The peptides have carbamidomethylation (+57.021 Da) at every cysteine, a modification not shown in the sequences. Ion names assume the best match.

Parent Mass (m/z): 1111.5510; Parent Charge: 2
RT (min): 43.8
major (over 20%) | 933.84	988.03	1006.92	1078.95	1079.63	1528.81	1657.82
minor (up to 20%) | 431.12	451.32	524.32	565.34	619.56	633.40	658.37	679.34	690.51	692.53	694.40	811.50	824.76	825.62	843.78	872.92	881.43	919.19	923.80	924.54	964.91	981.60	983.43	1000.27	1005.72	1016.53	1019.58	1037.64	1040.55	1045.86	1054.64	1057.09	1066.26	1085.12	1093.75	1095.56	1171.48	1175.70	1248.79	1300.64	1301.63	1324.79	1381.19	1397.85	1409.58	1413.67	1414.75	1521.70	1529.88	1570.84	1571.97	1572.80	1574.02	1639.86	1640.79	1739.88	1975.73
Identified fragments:
565.34  y4
694.40  y5 +E
1037.64  y8 +DID
933.84  y15^2
1005.72  y17^2 +SG
1300.64  b12
1413.67  b13 +I
1528.81  b14 +D
1657.82  b15 +E
988.03  b17^2 +WM
1521.70  y12-NH3
811.50  y13-H2O^2
1639.86  y13 or b15-H2O
1301.63  b12 M+1
1414.75  b13 M+1
1529.88  b14 M+1
ID: VISGILTQGRCDIDEWMTK (prob. 0.99)
Formula: C95H156N26O31S2; Matched intensity: 26%; Bonds covered: 8 of 18; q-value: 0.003; Residues whose order the peaks leave open: V1-I2, S3-G4, I5-C11, W16-M17, T18-K19

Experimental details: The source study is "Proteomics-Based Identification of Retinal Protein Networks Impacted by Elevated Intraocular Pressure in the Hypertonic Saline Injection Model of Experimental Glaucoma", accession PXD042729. The biological material was derived from Rattus norvegicus. The proteins had been digested by trypsin. Tandem mass spectra were obtained on LTQ Orbitrap Velos. MS2 resolution: low (0.5 m/z tolerance).